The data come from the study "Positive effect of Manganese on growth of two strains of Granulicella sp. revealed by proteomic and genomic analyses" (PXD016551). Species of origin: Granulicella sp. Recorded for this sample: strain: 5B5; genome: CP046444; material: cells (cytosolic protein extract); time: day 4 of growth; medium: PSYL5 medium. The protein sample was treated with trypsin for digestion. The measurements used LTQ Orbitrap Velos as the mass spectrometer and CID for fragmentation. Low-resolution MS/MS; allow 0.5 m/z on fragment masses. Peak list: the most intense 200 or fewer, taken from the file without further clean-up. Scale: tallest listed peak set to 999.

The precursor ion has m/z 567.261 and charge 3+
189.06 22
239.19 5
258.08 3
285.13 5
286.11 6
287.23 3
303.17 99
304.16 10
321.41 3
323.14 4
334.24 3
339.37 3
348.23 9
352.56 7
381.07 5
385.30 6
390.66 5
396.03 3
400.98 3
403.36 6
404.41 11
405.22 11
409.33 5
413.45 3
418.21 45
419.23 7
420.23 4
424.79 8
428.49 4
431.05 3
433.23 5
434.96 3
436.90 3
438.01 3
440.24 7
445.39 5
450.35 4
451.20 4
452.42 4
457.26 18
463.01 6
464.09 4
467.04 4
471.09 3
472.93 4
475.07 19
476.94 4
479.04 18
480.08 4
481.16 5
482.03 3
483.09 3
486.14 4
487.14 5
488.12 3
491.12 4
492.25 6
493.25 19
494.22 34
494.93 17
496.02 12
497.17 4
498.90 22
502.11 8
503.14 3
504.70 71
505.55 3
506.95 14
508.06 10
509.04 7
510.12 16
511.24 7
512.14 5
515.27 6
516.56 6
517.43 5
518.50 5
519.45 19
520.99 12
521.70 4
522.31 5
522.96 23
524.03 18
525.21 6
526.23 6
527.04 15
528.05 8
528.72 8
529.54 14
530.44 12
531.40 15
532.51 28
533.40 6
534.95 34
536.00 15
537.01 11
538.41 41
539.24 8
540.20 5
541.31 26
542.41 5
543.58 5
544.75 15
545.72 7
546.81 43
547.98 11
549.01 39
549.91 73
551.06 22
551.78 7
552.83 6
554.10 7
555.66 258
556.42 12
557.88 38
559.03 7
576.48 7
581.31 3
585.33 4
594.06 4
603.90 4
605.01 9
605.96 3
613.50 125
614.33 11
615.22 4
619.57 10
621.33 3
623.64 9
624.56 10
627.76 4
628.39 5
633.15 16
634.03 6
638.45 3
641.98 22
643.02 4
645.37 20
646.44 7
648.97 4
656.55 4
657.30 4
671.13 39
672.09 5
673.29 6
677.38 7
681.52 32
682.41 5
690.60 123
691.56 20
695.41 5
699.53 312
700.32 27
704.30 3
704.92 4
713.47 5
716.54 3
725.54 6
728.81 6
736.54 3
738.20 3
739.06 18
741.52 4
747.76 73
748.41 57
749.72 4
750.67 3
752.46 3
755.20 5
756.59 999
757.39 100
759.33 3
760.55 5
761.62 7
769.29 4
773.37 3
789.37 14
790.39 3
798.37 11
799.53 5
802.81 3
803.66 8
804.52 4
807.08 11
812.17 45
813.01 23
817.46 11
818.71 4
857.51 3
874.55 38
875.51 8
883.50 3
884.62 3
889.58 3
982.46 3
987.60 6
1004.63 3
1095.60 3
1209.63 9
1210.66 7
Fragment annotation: {"189.06": "b2", "303.17": "y2 or b3", "418.21": "y3", "419.23": "y3 isotope", "494.22": "y9++", "504.70": "y14+++", "538.41": "y15+++", "613.50": "y11++", "641.98": "b13++", "671.13": "y12++", "690.60": "b14-H2O++ or y13-H2O++", "699.53": "y13++ or b14++", "756.59": "y14++", "874.55": "y8", "875.51": "y8 isotope"}
Candidates:
1) STNGDTHLGGDNLDQR, 0.99
PTMs: none | Molecular formula: C66H106N24O29 | Calculated monoisotopic mass: 1698.7558 Da | Matched intensity: 49% | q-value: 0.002 | Precursor neutral mass: 1698.761 Da | Order not shown by the fragments: N3-G4, T6-H7, G9-L13, D14-R16